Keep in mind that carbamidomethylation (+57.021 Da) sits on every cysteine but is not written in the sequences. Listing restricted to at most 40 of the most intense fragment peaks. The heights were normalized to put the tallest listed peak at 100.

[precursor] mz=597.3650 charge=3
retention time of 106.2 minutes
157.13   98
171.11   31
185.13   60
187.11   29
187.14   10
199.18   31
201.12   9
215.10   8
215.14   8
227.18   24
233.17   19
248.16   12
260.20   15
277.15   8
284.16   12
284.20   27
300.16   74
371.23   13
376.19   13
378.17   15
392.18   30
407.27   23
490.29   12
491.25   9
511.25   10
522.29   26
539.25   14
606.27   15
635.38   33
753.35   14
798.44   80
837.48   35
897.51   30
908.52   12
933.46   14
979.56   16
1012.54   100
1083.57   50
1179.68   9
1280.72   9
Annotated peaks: {"248.16": "y2", "490.29": "y4", "837.48": "y7", "908.52": "y8", "979.56": "y9", "1179.68": "y11", "1280.72": "y12", "171.11": "b2", "284.20": "b3"}
Match: AVILITSLAAPHLIETK
Reliability: near certain, 99%
PTMs: none
Chemical formula: C83H144N20O23
Monoisotopic mass: 1789.0713 Da
Error: +1.0 ppm
Explained intensity: 15%
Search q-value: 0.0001
Order not fixed by the main ion series: A1-V2, S7-L8, P11-L13, I14-E15, T16-K17

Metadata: The sample derives from Bombyx mori. Sample details: material: whole animal; time: egg, freshly laid (white); stage: egg. Proteolytic enzyme: trypsin. Peptides were fragmented with HCD and the spectra were recorded on Orbitrap Exploris 480.